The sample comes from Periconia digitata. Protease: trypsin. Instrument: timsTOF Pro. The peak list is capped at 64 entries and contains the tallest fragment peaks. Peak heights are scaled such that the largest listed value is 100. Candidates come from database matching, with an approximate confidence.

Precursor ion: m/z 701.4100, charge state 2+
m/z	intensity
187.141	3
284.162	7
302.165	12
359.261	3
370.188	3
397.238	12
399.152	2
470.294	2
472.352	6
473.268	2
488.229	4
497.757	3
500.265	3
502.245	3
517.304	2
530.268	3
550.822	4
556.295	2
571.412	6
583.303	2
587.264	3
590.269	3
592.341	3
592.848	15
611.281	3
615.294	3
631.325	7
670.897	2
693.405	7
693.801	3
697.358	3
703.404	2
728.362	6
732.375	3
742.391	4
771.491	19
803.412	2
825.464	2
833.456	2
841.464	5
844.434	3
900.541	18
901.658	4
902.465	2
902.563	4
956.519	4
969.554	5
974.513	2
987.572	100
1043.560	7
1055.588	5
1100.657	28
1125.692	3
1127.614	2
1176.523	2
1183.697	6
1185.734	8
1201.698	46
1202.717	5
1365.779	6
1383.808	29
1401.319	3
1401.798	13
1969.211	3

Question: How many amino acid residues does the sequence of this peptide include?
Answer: The peptide is 13 residues long.

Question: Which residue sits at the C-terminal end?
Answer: Lysine (K)

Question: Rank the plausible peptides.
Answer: SLTLSEAEVLVLK (very strong)

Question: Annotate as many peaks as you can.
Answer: b3-18 = 284.16, b3 = 302.17, y3 = 359.26, b4-18 = 397.24, y4 = 472.35, y10^2 = 550.82, y5 = 571.41, y11-18^2 = 592.34, y11-17^2 = 592.85, b6 = 631.33, y7 = 771.49, y8 = 900.54, y9-18 = 969.55, y9 = 987.57, b10 = 1043.56, y10 = 1100.66, y11-18 = 1183.70, y11 = 1201.70

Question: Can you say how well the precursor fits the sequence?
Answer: The computed m/z is 701.4136; the error is therefore -5.1 ppm.

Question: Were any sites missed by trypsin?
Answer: Zero.

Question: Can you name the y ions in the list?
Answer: y3, y4, y5, y7, y8, y9, y10 and y11.